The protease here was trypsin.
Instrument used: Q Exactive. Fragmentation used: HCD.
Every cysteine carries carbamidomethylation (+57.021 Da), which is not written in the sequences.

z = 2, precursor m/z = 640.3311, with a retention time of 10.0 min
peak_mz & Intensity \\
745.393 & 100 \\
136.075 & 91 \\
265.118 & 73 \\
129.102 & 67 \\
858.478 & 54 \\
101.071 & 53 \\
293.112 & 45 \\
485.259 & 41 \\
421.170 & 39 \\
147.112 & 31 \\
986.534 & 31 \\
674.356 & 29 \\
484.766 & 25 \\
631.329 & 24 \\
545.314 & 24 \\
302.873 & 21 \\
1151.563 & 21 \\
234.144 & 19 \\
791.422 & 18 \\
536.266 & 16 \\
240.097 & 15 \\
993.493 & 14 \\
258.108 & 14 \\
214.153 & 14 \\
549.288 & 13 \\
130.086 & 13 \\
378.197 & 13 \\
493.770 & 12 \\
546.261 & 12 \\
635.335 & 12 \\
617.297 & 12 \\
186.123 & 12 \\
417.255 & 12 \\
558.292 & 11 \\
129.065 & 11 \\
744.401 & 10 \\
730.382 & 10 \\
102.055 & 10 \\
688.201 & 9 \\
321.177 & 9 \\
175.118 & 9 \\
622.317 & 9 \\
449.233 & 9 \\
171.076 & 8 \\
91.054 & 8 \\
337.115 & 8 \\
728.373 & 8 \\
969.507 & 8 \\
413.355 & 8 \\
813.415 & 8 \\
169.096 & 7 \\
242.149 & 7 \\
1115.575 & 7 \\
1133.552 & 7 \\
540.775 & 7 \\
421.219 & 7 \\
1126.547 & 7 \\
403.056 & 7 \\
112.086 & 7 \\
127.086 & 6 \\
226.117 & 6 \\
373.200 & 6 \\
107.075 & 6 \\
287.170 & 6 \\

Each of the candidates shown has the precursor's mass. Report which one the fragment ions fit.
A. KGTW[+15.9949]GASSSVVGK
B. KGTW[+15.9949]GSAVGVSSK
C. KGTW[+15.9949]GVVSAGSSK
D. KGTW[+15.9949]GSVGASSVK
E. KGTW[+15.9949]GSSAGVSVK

C. Matched b and y ions stand at 9 for A, 10 for B, 15 for C, 8 for D and 8 for E.

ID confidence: 90%
Interpreted peaks: y1-H2O at 129.10 | y1-NH3 at 130.09 | y1 at 147.11 | b2-NH3 at 169.10 | b2 at 186.12 | y2 at 234.14 | b3 at 287.17 | y3 at 321.18 | y4 at 378.20 | y5 at 449.23 | y6 at 536.27 | b5 at 546.26 | precursor-H2O 2+ at 631.33 | y7 at 635.34 | b7 at 744.40 | y9 at 791.42 | b8-H2O at 813.42 | y10 at 993.49 | b12 at 1133.55 | y12 at 1151.56